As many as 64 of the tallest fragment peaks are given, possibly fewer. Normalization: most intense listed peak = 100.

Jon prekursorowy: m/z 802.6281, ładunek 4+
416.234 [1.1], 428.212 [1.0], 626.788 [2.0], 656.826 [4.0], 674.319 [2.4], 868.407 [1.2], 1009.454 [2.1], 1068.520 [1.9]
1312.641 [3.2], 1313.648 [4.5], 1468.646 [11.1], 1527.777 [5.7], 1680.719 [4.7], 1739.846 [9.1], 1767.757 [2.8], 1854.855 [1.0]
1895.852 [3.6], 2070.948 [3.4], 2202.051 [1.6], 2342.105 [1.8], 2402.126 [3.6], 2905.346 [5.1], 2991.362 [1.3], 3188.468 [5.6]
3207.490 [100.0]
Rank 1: C(pam)KLEEMGFKDTDPDSKPFSLQETYEAK
Reliability: 0.99
Monoisotopic mass: 3206.4788 Da | Precursor mass error: +1.4 ppm | Matched intensity: 92% | Backbone bonds with an ion: 12 of 26 | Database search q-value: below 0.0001 | Observed mass: 3206.483 Da
Fragment annotation:
  3207.490 precursor
  1468.646 b12
  1739.846 y15
  1527.777 y13
  2905.346 y25
  1680.719 b14
  1313.648 y11 isotope
  656.826 y11++
  1895.852 b16
  2070.948 y18
  1312.641 y11
  1767.757 b15
  674.319 b5
  1009.454 b8
  626.788 b10++
  1068.520 y9
  868.407 y7
  416.234 b3
  428.212 int(PDSK)

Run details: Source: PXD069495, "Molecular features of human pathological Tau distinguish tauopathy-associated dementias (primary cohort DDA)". The sample was obtained from Homo sapiens. Recorded for this sample: material: cerebral cortex; clinical group: chronic traumatic encephalopathy; extract: sarkosyl-insoluble fraction. The peptides result from digestion with trypsin. Recorded on timsTOF Pro.